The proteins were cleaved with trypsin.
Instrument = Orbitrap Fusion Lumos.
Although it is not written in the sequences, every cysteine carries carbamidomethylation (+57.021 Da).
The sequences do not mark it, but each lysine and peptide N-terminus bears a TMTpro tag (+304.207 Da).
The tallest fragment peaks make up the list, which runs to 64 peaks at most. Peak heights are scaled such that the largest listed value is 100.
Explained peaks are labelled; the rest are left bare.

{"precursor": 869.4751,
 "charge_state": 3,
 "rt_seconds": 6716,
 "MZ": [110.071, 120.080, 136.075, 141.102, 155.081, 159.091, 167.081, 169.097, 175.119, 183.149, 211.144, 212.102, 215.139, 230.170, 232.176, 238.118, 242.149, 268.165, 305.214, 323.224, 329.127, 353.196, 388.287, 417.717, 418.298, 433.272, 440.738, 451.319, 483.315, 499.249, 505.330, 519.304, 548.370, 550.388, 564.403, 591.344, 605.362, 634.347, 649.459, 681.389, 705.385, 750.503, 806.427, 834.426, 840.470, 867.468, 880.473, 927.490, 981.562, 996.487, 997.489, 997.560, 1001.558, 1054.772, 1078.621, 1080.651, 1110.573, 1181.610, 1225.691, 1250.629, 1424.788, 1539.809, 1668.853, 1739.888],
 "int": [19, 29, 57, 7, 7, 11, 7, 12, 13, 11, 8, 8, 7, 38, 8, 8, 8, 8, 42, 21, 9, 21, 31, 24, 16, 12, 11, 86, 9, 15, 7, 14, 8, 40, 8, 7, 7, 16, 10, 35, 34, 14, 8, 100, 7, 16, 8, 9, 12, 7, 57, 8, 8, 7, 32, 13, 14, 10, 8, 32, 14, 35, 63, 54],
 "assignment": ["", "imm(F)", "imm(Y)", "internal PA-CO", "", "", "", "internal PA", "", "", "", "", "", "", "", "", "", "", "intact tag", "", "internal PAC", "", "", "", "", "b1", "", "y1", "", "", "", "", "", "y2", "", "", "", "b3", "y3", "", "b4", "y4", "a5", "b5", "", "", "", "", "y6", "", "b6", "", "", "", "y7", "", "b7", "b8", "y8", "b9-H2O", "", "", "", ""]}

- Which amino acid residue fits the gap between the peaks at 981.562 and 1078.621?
  For a gap of 97.059, the match is proline (P), with residue mass 97.053.

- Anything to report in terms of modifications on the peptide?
  Modifications to report: none.

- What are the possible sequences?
  - QSNAEYLASLFPACTVVK	0.99

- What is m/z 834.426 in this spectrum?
  Peak at m/z 834.426, assigned b5: the first 5 residues (QSNAE), charge 1+.

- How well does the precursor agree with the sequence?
  A theoretical m/z of 869.4763 puts the error at -1.4 ppm.

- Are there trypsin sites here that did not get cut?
  No site was missed.

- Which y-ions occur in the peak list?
  y1, y2, y3, y4, y6, y7 and y8.